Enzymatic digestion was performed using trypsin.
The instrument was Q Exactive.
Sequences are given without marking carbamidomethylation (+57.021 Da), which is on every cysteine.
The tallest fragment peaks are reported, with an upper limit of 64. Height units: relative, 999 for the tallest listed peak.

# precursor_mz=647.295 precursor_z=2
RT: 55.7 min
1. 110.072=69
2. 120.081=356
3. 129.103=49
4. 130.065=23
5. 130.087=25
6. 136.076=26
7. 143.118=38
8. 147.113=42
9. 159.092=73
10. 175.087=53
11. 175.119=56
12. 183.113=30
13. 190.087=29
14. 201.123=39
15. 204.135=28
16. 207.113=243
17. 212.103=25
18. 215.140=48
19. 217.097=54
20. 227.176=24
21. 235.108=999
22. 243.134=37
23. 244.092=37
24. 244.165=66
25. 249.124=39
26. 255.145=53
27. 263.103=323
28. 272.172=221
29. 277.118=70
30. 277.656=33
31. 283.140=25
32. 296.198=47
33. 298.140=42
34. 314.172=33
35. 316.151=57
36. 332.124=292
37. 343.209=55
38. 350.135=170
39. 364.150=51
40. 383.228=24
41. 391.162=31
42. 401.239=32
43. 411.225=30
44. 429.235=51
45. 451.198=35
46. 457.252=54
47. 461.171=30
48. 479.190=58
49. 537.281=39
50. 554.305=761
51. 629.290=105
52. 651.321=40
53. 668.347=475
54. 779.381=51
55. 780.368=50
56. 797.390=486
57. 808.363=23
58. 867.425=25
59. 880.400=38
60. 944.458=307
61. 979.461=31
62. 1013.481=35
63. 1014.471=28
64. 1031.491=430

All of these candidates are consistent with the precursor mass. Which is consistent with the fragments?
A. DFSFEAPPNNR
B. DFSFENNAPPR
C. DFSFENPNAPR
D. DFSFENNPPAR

Answer: C (DFSFENPNAPR).

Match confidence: 99%
Assignments: 235.108 -> a2, 554.305 -> y5, 797.390 -> y7, 668.347 -> y6, 1031.491 -> y9, 120.081 -> imm. F, 263.103 -> b2, 944.458 -> y8, 332.124 -> b3-H2O, 272.172 -> y2, 350.135 -> b3, 277.118 -> internal FE, 479.190 -> b4-H2O, 175.119 -> y1, 343.209 -> y3, 457.252 -> y4, 255.145 -> y2-NH3, 364.150 -> internal SFE, 779.381 -> y7-H2O, 780.368 -> y7-NH3, 651.321 -> y6-NH3, 537.281 -> y5-NH3, 249.124 -> internal FE-CO, 244.092 -> internal EN, 1013.481 -> y9-H2O, 277.656 -> y5(2+), 391.162 -> internal FEN, 1014.471 -> y9-NH3, 212.103 -> internal NP, 283.140 -> internal PNA